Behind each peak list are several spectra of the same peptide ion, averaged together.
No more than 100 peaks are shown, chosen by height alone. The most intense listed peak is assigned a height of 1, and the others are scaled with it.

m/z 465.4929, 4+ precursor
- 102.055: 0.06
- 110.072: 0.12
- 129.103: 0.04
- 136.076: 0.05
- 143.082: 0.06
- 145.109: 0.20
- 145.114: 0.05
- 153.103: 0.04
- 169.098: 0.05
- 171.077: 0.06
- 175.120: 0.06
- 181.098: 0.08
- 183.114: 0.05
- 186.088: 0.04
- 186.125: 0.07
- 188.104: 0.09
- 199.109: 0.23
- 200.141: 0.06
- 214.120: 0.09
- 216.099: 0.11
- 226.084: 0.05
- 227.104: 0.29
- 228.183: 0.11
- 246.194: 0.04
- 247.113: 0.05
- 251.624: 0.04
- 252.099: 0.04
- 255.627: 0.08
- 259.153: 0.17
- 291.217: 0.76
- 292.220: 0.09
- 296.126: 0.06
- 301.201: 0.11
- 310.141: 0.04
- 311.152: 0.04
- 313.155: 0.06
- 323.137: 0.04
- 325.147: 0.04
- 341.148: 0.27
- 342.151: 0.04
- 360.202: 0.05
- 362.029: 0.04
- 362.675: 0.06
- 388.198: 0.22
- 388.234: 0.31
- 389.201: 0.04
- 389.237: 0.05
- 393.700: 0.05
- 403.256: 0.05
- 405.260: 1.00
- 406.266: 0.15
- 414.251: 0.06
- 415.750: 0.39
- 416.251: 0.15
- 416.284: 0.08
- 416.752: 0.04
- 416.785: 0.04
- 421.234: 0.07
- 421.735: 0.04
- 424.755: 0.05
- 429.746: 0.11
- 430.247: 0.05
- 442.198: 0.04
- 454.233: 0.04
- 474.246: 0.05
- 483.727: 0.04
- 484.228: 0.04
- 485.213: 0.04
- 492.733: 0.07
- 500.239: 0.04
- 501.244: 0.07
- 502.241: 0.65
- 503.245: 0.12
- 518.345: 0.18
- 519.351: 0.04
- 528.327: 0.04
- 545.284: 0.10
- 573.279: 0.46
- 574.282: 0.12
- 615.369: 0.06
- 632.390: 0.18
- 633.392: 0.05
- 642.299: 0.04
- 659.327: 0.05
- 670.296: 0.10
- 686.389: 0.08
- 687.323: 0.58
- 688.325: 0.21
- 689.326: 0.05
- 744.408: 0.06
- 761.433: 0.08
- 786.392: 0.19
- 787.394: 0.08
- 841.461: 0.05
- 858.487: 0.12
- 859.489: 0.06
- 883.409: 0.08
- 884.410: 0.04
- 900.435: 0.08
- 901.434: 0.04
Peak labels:
y1 +K[+144.1021]: 291.217
y2 +N: 405.260
y3 +L: 518.345
y4 +N: 632.390
y5 +E: 761.433
y6 +P: 858.487
y6++: 429.746
b1 +[+144.1021]-N: 259.153
b2 +E: 388.198
b3 +N: 502.241
b4 +A: 573.279
b5 +N: 687.323
b6 +V: 786.392
b7 +N: 900.435
y2-NH3: 388.234
y4-NH3: 615.369
y5-NH3: 744.408
y6-NH3: 841.461
y6-NH3++: 421.234
b3-H2O: 484.228
b3-NH3: 485.213
b5-NH3: 670.296
b7-NH3: 883.409
a2: 360.202
a3: 474.246
a4: 545.284
a5: 659.327
TP-H2O internal: 181.098
NA internal: 186.088
NV-CO internal: 186.125
NT-CO internal: 188.104
TP internal: 199.109
NV internal: 214.120
NT internal: 216.099
PE internal: 227.104
NTP internal: 313.155
PEN-H2O internal: 323.137
PEN internal: 341.148
NTPE internal: 442.198
PENL internal: 454.233
Imm-E: 102.055
cleaved tag: 145.109
y1 isotope: 292.220
PEN internal isotope: 342.151
b2 isotope: 389.201
y2-NH3 isotope: 389.237
y2 isotope: 406.266
y6-NH3++ isotope: 421.735
y6++ isotope: 430.247
b3 isotope: 503.245
y3 isotope: 519.351
b4 isotope: 574.282
y4 isotope: 633.392
b5 isotope: 688.325
b5 2nd isotope: 689.326
b6 isotope: 787.394
y6 isotope: 859.489
b7-NH3 isotope: 884.410
b7 isotope: 901.434
Peptide call: [+144.1021]-NENANVNTPENLNK[+144.1021] [0.99]
Modified residues: an iTRAQ 4-plex tag on the N-terminus and an iTRAQ 4-plex tag on K14
Elemental formula: C71[13C]6H127N23[15N]2O28
Explained intensity: 77%
Backbone bonds with an ion: 13 of 13
Stretches of unproven order: none

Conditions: The biological material was derived from Plasmodium falciparum. Ion dissociation was performed by HCD.